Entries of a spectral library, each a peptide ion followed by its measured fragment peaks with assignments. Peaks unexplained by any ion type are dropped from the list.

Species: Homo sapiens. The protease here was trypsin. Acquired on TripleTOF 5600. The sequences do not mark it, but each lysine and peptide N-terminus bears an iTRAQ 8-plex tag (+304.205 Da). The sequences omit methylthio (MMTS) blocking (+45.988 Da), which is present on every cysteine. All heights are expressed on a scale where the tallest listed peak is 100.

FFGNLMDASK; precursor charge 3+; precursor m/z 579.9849
104.053 [25.9] = imm(M)
424.294 [27.3] = a1
451.319 [80.9] = y1
452.279 [77.7] = b1
538.350 [65.7] = y2
599.346 [39.0] = b2
609.388 [22.7] = y3
656.380 [17.2] = b3
724.424 [30.1] = y4
770.428 [100.0] = b4
855.464 [28.9] = y5
883.495 [35.6] = b5
Est. probability: 99%

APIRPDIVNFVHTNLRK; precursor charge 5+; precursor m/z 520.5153
110.072 [61.6] = imm(H)
112.087 [9.7] = imm(R-NH3)
213.087 [11.5] = int PD
237.135 [9.8] = int VH
239.115 [7.6] = int HT
305.212 [14.5] = tag ion
376.248 [74.8] = b1
451.315 [12.3] = y1
579.326 [26.2] = int PIRPD
935.594 [20.6] = y5
954.568 [100.0] = b6
1054.646 [17.2] = y6-H2O
1067.653 [36.7] = b7
1072.650 [54.8] = y6
1166.720 [16.6] = b8
1171.727 [16.2] = y7
1280.758 [87.2] = b9
1427.828 [12.1] = b10
Est. probability: 99%